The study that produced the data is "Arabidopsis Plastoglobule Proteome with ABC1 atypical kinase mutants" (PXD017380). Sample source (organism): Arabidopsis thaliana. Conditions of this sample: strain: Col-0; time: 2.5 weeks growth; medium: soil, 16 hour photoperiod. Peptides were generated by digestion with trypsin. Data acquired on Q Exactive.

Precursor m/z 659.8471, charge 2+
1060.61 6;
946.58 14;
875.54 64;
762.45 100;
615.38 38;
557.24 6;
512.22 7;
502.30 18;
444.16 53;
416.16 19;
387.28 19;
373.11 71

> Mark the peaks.
m/z 762.45: y6
m/z 875.54: y7
m/z 444.16: b4
m/z 615.38: y5
m/z 502.30: y4
m/z 946.58: y8
m/z 557.24: b5
m/z 1060.61: y9

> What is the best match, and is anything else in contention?
(-17.03)-QM(+15.99)NALFLDLVR
How sure: firm

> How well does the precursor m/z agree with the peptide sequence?
Theoretical m/z = 659.8448, thus error = +3.4 ppm.

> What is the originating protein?
Uncharacterized aarF domain-containing protein kinase At5g05200, chloroplastic (At5g05200, Q9ASX5), residues 472 to 482 (not unique: other genes encoding it, 2).

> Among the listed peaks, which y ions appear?
y4, y5, y6, y7, y8 and y9.

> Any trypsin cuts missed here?
None.